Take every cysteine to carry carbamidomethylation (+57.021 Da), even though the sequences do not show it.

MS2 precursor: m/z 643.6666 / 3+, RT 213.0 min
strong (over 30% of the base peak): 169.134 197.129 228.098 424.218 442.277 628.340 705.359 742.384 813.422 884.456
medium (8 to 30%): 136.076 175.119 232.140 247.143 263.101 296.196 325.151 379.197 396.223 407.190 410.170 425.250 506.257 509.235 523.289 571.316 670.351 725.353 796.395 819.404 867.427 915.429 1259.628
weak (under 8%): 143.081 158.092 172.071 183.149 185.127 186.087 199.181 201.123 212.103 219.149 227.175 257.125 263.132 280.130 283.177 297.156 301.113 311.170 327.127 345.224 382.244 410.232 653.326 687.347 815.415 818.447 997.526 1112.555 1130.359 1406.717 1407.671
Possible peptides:
1. [+42.0106]-ANPVVFFDIAANGEPLGR, probability 99%
Mods: acetylation on the N-terminus
Calculated mass: 1927.9792 Da
Error: -0.6 ppm
Intensity explained: 91%
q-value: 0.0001
Labelled peaks: {"143.08": "internal AA", "158.09": "y1-NH3+", "169.13": "internal PV-CO", "172.07": "internal NG", "175.12": "y1+", "185.13": "internal IA", "186.09": "internal AN", "197.13": "internal PV", "212.10": "internal NP", "219.15": "internal VF-CO", "228.10": "b2+", "232.14": "y2+", "247.14": "internal VF", "257.13": "internal AAN", "263.10": "internal FD", "296.20": "internal PVV", "297.16": "a3+", "301.11": "internal NGE", "311.17": "internal NPV", "325.15": "b3+", "345.22": "y3+", "396.22": "a4+", "407.19": "b4-NH3+", "410.17": "internal FFD", "424.22": "b4+", "425.25": "y4-NH3+", "442.28": "y4+", "506.26": "b5-NH3+", "509.24": "internal VFFD", "523.29": "b5+", "571.32": "y5+", "628.34": "y6+", "653.33": "b6-NH3+", "670.35": "b6+", "705.36": "internal PVVFFD", "725.35": "y7-NH3+", "742.38": "y7+", "796.40": "y8-NH3+", "813.42": "y8+", "867.43": "y9-NH3+", "884.46": "y9+", "915.43": "b8-NH3+", "1112.56": "y11+", "1259.63": "y12+", "1406.72": "y13+"}

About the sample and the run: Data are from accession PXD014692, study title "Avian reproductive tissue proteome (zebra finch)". Source species: Taeniopygia guttata. Conditions of this sample: run type: fraction series; extract: RIPA buffer protein extract, SDS-PAGE in-gel tryptic digest. The peptides result from digestion with trypsin. Instrument: Q Exactive (fragmentation by HCD).